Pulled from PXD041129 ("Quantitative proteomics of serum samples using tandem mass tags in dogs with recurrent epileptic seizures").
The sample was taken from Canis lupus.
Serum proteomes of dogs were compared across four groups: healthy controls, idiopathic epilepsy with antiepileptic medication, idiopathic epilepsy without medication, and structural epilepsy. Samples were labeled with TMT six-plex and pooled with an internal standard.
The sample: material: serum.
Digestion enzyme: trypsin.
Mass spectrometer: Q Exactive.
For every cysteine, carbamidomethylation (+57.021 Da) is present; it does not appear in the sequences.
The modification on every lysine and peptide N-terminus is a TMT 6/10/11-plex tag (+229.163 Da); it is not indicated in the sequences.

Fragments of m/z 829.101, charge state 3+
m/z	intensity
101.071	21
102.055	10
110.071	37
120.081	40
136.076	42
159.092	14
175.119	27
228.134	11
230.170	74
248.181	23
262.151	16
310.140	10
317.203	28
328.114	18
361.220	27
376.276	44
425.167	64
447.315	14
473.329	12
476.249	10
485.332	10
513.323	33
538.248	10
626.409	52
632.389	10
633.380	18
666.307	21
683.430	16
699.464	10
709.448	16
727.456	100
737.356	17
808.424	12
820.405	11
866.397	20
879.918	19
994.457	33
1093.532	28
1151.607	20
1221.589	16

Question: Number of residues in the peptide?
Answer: Number of residues: 20.

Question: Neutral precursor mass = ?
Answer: Applying (m/z − 1.00728) × 3 yields 2484.281 Da.

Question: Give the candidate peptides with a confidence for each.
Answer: SPVLTPPDDIQVQENFDVSR, probability 0.99

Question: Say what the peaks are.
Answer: 101.071 immonium Q, 102.055 immonium E, 120.081 immonium F, 175.119 y1, 228.134 QV internal, 230.170 intact tag, 262.151 y2, 310.140 PPD internal, 317.203 b1, 328.114 PDD internal, 361.220 y3, 425.167 PPDD internal, 476.249 y4, 485.332 a3, 513.323 b3, 538.248 PPDDI internal, 626.409 b4, 666.307 PPDDIQ internal, 699.464 a5, 709.448 b5-H2O, 727.456 b5, 737.356 y6, 866.397 y7, 879.918 y15^2, 994.457 y8, 1093.532 y9, 1151.607 b9, 1221.589 y10